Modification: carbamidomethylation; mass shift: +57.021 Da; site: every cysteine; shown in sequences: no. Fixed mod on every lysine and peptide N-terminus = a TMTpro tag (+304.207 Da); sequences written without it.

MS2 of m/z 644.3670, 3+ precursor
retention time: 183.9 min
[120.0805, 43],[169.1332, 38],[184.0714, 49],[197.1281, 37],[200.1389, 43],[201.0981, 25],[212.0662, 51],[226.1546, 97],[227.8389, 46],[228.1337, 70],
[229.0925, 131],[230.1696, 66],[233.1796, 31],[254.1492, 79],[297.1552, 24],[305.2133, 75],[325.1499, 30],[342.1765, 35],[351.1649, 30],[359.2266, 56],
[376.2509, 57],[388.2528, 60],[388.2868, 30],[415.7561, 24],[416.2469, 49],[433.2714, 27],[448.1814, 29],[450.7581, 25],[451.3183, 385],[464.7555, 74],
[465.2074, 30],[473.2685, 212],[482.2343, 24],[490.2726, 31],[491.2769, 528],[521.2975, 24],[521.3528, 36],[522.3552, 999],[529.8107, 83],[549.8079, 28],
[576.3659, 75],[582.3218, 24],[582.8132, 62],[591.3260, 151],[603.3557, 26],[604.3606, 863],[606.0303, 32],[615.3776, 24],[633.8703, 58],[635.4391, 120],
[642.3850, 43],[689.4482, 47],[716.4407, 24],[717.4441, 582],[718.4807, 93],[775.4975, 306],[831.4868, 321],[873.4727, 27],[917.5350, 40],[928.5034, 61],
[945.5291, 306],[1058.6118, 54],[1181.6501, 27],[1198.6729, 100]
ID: ADLINNLGT[Phospho]IAK 0.99
Formula: C70[13C]14H146N17[15N]4O27P
Calculated mass: 1930.0786 Da
Precursor error: +0.3 ppm
Fragment ions: 451.3183 -> y_1, 522.3552 -> y_2, 635.4391 -> y_3, 873.4727 -> y_5, 376.2509 -> b_1, 491.2769 -> b_2, 604.3606 -> b_3, 717.4441 -> b_4, 831.4868 -> b_5, 945.5291 -> b_6, 1058.6118 -> b_7, 718.4807 -> y_4-98, 775.4975 -> y_5-98, 388.2528 -> y_5-98(2+), 615.3776 -> y_9-98(2+), 473.2685 -> b_2-18, 928.5034 -> b_6-17, 1198.6729 -> b_9-98, 576.3659 -> a_3, 689.4482 -> a_4, 917.5350 -> a_6, 200.1389 -> internal-IN-28, 201.0981 -> internal-NN-28, 228.1337 -> internal-IN, 229.0925 -> internal-NN, 342.1765 -> internal-INN, 465.2074 -> internal-LGT[Phospho]I, 305.2133 -> whole tag

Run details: The sample was sourced from Homo sapiens. The sample: method: TMTpro 18-plex, Orbitrap HCD MS2. The proteins underwent trypsin digestion. Ions fragmented via HCD.